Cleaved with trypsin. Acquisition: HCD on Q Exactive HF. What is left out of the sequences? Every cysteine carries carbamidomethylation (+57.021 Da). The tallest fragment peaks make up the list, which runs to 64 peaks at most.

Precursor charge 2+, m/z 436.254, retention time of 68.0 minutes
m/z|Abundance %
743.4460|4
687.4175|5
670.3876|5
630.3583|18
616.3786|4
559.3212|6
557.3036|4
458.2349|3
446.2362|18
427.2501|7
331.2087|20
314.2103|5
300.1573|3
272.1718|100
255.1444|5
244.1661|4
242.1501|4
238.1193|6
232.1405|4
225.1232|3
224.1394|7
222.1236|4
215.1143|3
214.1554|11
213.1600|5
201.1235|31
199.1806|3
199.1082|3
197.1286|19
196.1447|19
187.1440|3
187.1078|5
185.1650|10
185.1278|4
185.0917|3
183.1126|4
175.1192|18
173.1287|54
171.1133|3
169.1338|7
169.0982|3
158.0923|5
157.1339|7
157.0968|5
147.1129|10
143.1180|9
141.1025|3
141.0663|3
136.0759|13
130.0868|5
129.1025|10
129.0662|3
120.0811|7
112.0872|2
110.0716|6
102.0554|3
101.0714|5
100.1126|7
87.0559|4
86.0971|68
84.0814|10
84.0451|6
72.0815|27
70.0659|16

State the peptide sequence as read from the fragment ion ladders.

Neutral precursor mass: 870.493 Da, from m/z 436.254 at charge 2+.

Start at 19.018 (water plus a proton) and follow the y series from the C-terminus:
y1 175.1192: +156.1014 = R
y2 232.1405: +57.0213 = G
y3 331.2087: +99.0682 = V
y4 446.2362: +115.0275 = D
y5 559.3212: +113.0850 = L/I
y6 630.3583: +71.0371 = A
y7 743.4460: +113.0877 = L/I
Step from the last y ion to MH+: 128.05 = Q

QLAIDVGR is the matched peptide, and its calculated mass is 870.492 Da. Telling L from I takes more than these masses.

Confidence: 0.99
Peaks accounted for: 175.1192 [y1], 232.1405 [y2], 331.2087 [y3], 446.2362 [y4], 559.3212 [y5], 630.3583 [y6], 743.4460 [y7], 242.1501 [b2], 158.0923 [y1-NH3], 215.1143 [y2-NH3], 224.1394 [b2-H2O], 225.1232 [b2-NH3], 101.0714 [a1], 214.1554 [a2], 427.2501 [prec-H2O²⁺], 300.1573 [internal AID], 72.0815 [Imm-V], 84.0451 [Imm-Q-NH3], 86.0971 [Imm-L/I], 112.0872 [Imm-R-NH3]